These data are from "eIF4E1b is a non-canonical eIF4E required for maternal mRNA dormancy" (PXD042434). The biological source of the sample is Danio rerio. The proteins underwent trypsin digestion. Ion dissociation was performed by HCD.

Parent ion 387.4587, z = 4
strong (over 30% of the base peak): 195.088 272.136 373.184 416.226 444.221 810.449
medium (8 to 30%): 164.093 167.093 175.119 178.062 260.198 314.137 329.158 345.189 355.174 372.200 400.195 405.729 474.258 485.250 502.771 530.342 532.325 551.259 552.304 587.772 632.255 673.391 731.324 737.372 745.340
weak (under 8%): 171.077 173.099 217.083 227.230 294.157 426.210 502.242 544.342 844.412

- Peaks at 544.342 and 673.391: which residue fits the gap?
  That is a gap of 129.049, so it matches glutamate (E) (residue mass 129.043).

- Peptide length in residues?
  14 residues long.

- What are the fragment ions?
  {"260.198": "y2", "544.342": "y5", "673.391": "y6", "810.449": "y7", "405.729": "y7++", "474.258": "y8++", "502.771": "y9++", "552.304": "y10++", "272.136": "b2", "373.184": "b3", "444.221": "b4", "737.372": "b7", "502.242": "b9++", "587.772": "b11++", "355.174": "b3-H2O", "426.210": "b4-H2O", "345.189": "a3", "416.226": "a4", "167.093": "internal GH-CO", "195.088": "internal GH", "217.083": "internal DT", "294.157": "internal VGH"}

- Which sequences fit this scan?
  RDTAVGHHENGLLK (99%)

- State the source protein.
  Translocating chain-associated membrane protein (tram2, Q802X7), residues 343 to 356.